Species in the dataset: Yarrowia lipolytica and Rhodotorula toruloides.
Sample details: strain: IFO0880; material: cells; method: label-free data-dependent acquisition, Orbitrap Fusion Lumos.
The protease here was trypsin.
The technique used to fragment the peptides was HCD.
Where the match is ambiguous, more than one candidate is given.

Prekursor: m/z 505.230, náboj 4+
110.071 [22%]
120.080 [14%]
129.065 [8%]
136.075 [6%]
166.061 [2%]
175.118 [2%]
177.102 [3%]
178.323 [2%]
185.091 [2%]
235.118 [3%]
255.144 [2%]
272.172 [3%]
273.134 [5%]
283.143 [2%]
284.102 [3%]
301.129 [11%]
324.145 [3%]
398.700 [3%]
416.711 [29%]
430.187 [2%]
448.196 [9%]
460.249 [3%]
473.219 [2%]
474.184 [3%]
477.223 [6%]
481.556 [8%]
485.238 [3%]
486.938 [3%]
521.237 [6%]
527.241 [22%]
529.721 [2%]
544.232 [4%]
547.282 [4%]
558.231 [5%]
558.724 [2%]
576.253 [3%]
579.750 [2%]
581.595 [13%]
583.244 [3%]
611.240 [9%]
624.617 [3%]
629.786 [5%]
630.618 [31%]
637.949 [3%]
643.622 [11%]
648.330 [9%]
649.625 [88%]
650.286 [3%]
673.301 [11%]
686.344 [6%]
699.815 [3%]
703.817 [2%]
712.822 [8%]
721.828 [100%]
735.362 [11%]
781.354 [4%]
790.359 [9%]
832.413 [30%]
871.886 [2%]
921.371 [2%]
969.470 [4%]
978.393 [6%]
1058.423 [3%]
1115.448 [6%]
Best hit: AGFYHPSSSDHPSTSSTPR (99%)
Theoretical neutral mass: 2016.8926 Da
Bonds covered: 15 of 18
Order not shown by the fragments: S8-D10, S16-T17
What each peak is: 110.07 is imm. H, 120.08 is imm. F, 129.07 is b2+, 136.08 is imm. Y, 175.12 is y1+, 185.09 is int(PS), 235.12 is int(HP), 255.14 is y2-NH3+, 272.17 is y2+, 273.13 is int(YH-CO), 301.13 is int(YH), 416.71 is y8++, 448.20 is int(FYH), 460.25 is y4+, 473.22 is y17++++, 474.18 is int(PSSSD), 481.56 is y14+++, 485.24 is y9++, 527.24 is y15+++, 547.28 is y5+, 576.25 is b5+, 581.60 is y16+++, 611.24 is int(PSSSDH), 629.79 is y12++, 630.62 is y17+++, 648.33 is y6+, 649.63 is y18+++, 673.30 is b6+, 712.82 is y14-H2O++, 721.83 is y14++, 735.36 is y7+, 781.35 is y15-H2O++, 790.36 is y15++, 832.41 is y8+, 871.89 is y16++, 969.47 is y9+